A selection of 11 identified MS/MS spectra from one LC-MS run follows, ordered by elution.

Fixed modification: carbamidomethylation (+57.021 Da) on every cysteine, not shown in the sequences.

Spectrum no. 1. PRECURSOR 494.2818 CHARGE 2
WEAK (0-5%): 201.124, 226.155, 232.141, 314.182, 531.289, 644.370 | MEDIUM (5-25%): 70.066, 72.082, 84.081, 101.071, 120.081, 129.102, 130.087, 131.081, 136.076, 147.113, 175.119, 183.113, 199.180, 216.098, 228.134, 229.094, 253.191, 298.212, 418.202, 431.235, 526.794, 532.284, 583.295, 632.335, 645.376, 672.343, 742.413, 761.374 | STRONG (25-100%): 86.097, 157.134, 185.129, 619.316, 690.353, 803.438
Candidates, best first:
- ALLASTAQGR (confidence 0.99)
Matched peaks: 86.097 imm L/I; 101.071 imm Q; 157.134 a2; 175.119 y1; 185.129 b2; 232.141 y2; 298.212 b3; 431.235 y4; 532.284 y5; 619.316 y6; 672.343 y7-H2O; 690.353 y7; 803.438 y8

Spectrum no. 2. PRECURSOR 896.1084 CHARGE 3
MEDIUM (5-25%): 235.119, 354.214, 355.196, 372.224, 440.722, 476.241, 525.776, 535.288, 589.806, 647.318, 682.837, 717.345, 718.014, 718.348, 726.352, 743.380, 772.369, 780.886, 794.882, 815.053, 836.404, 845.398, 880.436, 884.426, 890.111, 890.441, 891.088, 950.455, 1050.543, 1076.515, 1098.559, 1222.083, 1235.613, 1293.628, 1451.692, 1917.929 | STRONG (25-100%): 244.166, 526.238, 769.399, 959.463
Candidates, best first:
- SGSRGQAVHAVQDASHTLDPHYQPK (confidence 0.99)
Matched peaks: 235.119 internal-PH; 244.166 y2; 354.214 y3-H2O; 355.196 y3-NH3; 372.224 y3; 440.722 b9++; 476.241 b10++; 525.776 b11++; 526.238 internal-PHYQ; 535.288 y4; 589.806 b12++; 647.318 b13++; 682.837 b14++; 717.345 b15-H2O++; 726.352 b15++; 743.380 b8; 769.399 y6; 794.882 b16++; 836.404 b17-H2O++; 845.398 b17++; 880.436 b9; 884.426 y7; 890.111 parent-H2O+++; 890.441 parent-NH3+++; 950.455 b19-H2O++; 959.463 b19++; 1050.543 b11; 1076.515 b21++; 1098.559 y9; 1222.083 b23++; 1235.613 y10; 1293.628 b13; 1451.692 b15; 1917.929 b19

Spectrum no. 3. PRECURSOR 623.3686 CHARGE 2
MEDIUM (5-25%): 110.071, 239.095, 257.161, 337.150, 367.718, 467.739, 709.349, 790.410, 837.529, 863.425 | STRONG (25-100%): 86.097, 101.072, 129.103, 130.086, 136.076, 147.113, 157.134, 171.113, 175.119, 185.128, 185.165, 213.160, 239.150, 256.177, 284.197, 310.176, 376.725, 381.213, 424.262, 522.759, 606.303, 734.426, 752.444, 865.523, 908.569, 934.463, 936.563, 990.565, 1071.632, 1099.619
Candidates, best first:
- VRPGAAVTIAYK (confidence 0.90)
Matched peaks: 86.097 imm L/I; 129.103 y1-H2O; 130.086 y1-NH3; 136.076 imm Y; 147.113 y1; 157.134 internal-IA-CO; 171.113 internal-AV; 185.128 internal-IA; 239.150 b2-NH3; 256.177 b2; 310.176 y2; 367.718 b8-H2O++; 376.725 b8++; 381.213 y3; 424.262 b9-H2O++; 734.426 b8-H2O; 752.444 b8; 837.529 a9; 865.523 b9; 908.569 a10; 936.563 b10; 990.565 y10; 1071.632 a11; 1099.619 b11

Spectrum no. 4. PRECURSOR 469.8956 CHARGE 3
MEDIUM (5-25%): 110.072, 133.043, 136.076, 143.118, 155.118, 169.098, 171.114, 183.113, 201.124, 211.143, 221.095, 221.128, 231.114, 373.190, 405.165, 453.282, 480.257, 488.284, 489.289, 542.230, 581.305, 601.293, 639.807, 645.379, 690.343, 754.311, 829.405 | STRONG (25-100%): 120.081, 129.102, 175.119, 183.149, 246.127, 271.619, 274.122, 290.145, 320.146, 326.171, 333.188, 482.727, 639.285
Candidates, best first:
- CLVAPIDPHDDR (confidence 0.99)
Matched peaks: 110.072 imm H; 133.043 a1; 143.118 internal-VA-CO; 169.098 internal-AP; 171.114 internal-VA; 175.119 y1; 183.149 internal-PI-CO; 211.143 internal-PI; 246.127 a2; 271.619 y4++; 274.122 b2; 290.145 y2; 320.146 y5++; 326.171 internal-PID; 373.190 b3; 482.727 y8++; 542.230 y4; 639.285 y5; 754.311 y6
Probably mixed in: ISREDLDTFSAR/3 at m/z 470.57, with 201.124 b2; 333.188 y3; 480.257 y4; 581.305 y5; 601.293 b5; 829.405 b7

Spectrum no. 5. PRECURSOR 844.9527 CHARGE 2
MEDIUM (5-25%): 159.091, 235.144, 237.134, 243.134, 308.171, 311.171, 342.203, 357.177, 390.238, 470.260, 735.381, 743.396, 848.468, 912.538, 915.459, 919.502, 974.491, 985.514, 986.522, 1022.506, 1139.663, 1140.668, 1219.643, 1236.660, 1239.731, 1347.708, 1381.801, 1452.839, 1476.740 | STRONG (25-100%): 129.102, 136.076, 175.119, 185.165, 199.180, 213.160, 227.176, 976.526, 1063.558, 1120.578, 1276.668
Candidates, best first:
- VLEAGVGSGALSCSLLR (confidence 0.99)
Matched peaks: 175.119 y1; 185.165 a2; 199.180 internal-LL-CO; 213.160 b2; 227.176 internal-LL; 243.134 internal-LE; 342.203 b3; 357.177 internal-EAGV; 470.260 b5; 735.381 y6; 848.468 y7; 919.502 y8; 976.526 y9; 1063.558 y10; 1120.578 y11; 1219.643 y12; 1276.668 y13; 1347.708 y14; 1476.740 y15

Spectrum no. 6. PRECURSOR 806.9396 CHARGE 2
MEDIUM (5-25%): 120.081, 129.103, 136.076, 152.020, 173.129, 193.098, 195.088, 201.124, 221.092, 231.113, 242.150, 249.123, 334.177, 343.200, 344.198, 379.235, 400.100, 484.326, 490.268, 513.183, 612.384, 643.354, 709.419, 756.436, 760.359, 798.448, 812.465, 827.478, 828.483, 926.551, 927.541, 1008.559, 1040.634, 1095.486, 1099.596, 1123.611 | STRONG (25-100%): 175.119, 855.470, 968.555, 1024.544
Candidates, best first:
- FTLQVPDGAAEPVIR (confidence 0.90)
Matched peaks: 120.081 imm F; 175.119 y1; 231.113 b2-H2O; 249.123 b2; 343.200 internal-TLQ; 344.198 b3-H2O; 484.326 y4; 490.268 b4; 812.465 y8; 1024.544 y10; 1123.611 y11

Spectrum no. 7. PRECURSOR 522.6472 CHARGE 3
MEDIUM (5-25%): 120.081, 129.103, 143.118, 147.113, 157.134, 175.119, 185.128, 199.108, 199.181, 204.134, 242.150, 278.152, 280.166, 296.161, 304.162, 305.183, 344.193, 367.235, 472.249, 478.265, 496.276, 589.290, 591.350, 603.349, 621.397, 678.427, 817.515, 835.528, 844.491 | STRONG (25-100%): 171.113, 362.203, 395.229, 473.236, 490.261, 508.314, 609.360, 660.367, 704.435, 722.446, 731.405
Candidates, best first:
- TPPTVILLAGLQGTGK (confidence 0.99)
Matched peaks: 129.103 y1-H2O; 147.113 y1; 157.134 internal-LA-CO; 171.113 a2; 185.128 internal-LA; 199.108 b2; 204.134 y2; 242.150 internal-LQ; 278.152 b3-H2O; 296.161 b3; 305.183 y3; 344.193 y4-H2O; 362.203 y4; 395.229 internal-PPTV; 472.249 y5-H2O; 473.236 y5-NH3; 478.265 b5-H2O; 490.261 y5; 496.276 b5; 508.314 internal-PPTVI; 591.350 b6-H2O; 603.349 y6; 609.360 b6; 621.397 internal-PPTVIL; 660.367 y7; 704.435 b7-H2O; 722.446 b7; 731.405 y8; 817.515 b8-H2O; 835.528 b8; 844.491 y9

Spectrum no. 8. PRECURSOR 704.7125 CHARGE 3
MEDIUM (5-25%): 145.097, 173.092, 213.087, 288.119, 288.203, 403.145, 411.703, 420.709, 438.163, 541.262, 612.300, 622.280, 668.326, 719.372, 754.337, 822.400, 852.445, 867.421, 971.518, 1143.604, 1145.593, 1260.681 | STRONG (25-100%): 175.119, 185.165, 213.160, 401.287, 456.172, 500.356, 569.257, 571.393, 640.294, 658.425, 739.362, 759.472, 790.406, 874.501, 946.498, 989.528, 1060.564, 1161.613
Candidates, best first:
- VLPDGGELAVTADDTSAVLLR (confidence 0.98)
Matched peaks: 145.097 internal-TA-CO; 173.092 internal-TA; 175.119 y1; 185.165 a2; 213.087 internal-PD; 213.160 b2; 288.119 internal-TAD; 288.203 y2; 401.287 y3; 403.145 internal-TADD; 456.172 internal-PDGGE; 500.356 y4; 569.257 internal-PDGGEL; 571.393 y5; 658.425 y6; 668.326 b7; 759.472 y7; 852.445 b9; 874.501 y8; 971.518 y9-H2O; 989.528 y9; 1060.564 y10; 1143.604 y11-H2O; 1161.613 y11; 1260.681 y12
Probably mixed in: NPEVDAQLVAQGVAEQLSSR/3 at m/z 704.37, with 719.372 y6; 754.337 b7; 790.406 y7; 867.421 b8; 946.498 y9; 1145.593 y11

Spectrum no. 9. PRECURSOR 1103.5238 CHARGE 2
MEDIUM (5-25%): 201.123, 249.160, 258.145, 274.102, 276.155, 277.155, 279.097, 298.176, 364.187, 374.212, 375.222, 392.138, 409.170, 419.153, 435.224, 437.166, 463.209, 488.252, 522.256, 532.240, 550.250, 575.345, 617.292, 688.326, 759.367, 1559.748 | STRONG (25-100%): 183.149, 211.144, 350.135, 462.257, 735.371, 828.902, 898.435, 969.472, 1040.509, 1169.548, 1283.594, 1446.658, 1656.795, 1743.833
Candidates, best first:
- ADYLSPLYNEAAYCLSVEK (confidence 0.99)
Matched peaks: 183.149 internal-PL-CO; 201.123 internal-LS; 211.144 internal-PL; 249.160 internal-YL-CO; 258.145 y2-H2O; 276.155 y2; 277.155 internal-YL; 279.097 internal-DY; 298.176 internal-LSP; 350.135 b3; 364.187 internal-YLS; 375.222 y3; 462.257 y4; 488.252 internal-PLYN; 522.256 a5; 532.240 b5-H2O; 550.250 b5; 575.345 y5; 617.292 internal-PLYNE; 688.326 internal-PLYNEA; 735.371 y6; 828.902 y14++; 898.435 y7; 969.472 y8; 1040.509 y9; 1169.548 y10; 1283.594 y11; 1446.658 y12; 1559.748 y13; 1656.795 y14; 1743.833 y15

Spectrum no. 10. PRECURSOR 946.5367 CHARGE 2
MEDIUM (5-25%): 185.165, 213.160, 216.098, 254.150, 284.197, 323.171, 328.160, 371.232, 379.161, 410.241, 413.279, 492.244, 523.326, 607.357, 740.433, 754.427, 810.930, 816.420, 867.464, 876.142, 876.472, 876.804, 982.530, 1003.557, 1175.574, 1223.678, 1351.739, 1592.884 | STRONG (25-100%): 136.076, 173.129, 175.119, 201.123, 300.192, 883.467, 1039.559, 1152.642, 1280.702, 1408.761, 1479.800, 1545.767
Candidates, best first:
- SIVIAGAGAIGVEFGYVLR (confidence 0.99)
Matched peaks: 136.076 imm Y; 173.129 a2; 175.119 y1; 185.165 internal-IV-CO; 201.123 b2; 213.160 internal-IV; 284.197 internal-VIA; 300.192 b3; 413.279 b4; 523.326 b6-H2O; 607.357 y5; 740.433 b9; 754.427 y6; 883.467 y7; 982.530 y8; 1039.559 y9; 1152.642 y10; 1223.678 y11; 1280.702 y12; 1351.739 y13; 1408.761 y14; 1479.800 y15; 1592.884 y16

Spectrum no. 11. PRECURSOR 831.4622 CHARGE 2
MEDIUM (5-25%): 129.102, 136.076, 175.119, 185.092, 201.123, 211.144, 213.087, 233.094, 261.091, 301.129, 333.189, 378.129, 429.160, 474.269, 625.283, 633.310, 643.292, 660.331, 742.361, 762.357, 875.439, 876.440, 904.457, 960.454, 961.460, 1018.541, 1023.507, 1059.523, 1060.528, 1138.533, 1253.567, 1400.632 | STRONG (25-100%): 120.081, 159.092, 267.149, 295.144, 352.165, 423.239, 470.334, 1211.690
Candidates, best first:
- FFGVPDSETLVPLLK (confidence 0.90)
Matched peaks: 120.081 imm F; 129.102 y1-H2O; 185.092 internal-PD-CO; 211.144 internal-PL; 213.087 internal-PD; 267.149 a2; 295.144 b2; 352.165 b3; 429.160 internal-PDSE; 470.334 y4; 643.292 internal-PDSETL; 1211.690 y11

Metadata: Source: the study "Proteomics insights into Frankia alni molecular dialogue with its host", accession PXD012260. Sample origin: Frankia alni ACN14a. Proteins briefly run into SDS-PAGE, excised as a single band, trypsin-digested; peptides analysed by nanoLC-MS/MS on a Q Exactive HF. Enzymatic digestion was performed using trypsin.